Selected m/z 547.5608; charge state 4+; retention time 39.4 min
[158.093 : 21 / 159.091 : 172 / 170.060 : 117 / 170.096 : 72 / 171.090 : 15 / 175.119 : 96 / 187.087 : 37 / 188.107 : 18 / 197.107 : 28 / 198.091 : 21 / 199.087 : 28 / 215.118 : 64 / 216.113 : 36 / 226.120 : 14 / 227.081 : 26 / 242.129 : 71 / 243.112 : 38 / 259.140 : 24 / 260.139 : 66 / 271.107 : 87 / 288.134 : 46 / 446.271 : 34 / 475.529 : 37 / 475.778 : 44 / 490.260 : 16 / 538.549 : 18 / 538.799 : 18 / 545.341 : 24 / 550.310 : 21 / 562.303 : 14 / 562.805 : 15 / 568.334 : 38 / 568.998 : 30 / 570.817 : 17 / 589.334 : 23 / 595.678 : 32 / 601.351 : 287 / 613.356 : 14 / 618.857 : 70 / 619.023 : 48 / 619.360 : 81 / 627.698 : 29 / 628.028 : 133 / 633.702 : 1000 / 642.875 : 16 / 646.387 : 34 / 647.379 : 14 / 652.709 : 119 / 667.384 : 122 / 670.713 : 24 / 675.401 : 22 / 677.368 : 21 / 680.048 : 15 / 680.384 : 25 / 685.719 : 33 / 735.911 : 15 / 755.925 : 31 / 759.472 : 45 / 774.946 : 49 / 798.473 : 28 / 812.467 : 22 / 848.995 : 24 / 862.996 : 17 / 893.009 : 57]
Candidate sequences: {"WTPPRAQITGYRLTVGLTR isolated at M+1": "90%"}
Elemental formula: C99H160N30O26
Intensity explained: 62%
Protein's organism: Homo sapiens
Precursor neutral mass: 2186.214 Da (M+1 peak)
Peak identities:
158.09  y1-NH3
159.09  W immonium
175.12  y1
259.14  y2-NH3
260.14  a2
288.13  b2
446.27  y4
475.53  y17^4
475.78  y17^4 M+1
545.34  y5
550.31  int PPRAQ
568.33  y10^2
569.00  y15^3
601.35  y16^3
618.86  y11^2
619.36  y11^2 M+1
633.70  y17^3
646.39  y6
667.38  y18^3
675.40  y12^2
759.47  y7
774.95  y14^2
893.01  y16-NH3^2

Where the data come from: Sampled organism(s): Homo sapiens. The sample: strain: primary adipose-derived stem cells; medium: StemPro E8 serum- and albumin-free medium; time: 24 h preconditioning; method: nanoUPLC C18 reversed phase, Q Exactive Plus, positive mode, label-free. enzyme=trypsin. How were the ions fragmented? By HCD.